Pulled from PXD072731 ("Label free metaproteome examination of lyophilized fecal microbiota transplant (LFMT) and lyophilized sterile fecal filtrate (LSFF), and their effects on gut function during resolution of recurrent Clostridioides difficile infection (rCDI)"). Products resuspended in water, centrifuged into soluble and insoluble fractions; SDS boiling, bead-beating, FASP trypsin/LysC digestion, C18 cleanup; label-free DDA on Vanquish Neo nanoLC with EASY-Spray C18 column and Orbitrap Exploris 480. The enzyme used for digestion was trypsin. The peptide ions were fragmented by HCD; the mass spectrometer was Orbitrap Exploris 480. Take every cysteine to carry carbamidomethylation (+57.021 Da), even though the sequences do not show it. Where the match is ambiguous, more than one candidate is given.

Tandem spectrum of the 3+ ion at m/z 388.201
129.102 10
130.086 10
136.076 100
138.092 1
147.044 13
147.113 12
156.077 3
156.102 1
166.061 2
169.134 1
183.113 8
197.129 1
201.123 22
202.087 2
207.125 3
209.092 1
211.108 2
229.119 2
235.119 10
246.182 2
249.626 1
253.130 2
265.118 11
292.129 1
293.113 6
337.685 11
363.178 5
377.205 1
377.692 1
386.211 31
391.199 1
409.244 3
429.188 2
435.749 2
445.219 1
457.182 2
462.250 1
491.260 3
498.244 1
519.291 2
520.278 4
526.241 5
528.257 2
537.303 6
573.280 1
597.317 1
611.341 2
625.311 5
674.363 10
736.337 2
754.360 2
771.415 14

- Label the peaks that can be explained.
  147.113 -> y1; 246.182 -> y2; 409.244 -> y3; 537.303 -> y4; 674.363 -> y5; 337.685 -> y5 2+; 771.415 -> y6; 386.211 -> y6 2+; 435.749 -> y7 2+; 293.113 -> b2; 129.102 -> y1-H2O; 130.086 -> y1-NH3; 519.291 -> y4-H2O; 520.278 -> y4-NH3; 491.260 -> y8-H2O 2+; 736.337 -> b6-H2O; 265.118 -> a2; 169.134 -> int. VP-CO; 197.129 -> int. VP; 201.123 -> int. EV-CO; 207.125 -> int. PH-CO; 211.108 -> int. EV-H2O; 229.119 -> int. EV; 235.119 -> int. PH; 292.129 -> int. QY; 363.178 -> int. PHQ; 391.199 -> int. QYV; 429.188 -> int. HQY; 462.250 -> int. VPHQ; 526.241 -> int. PHQY; 528.257 -> int. HQYV; 625.311 -> int. PHQYV; 136.076 -> immonium Y

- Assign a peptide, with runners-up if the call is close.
  YEVPHQYVK (99%)

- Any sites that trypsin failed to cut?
  It has none.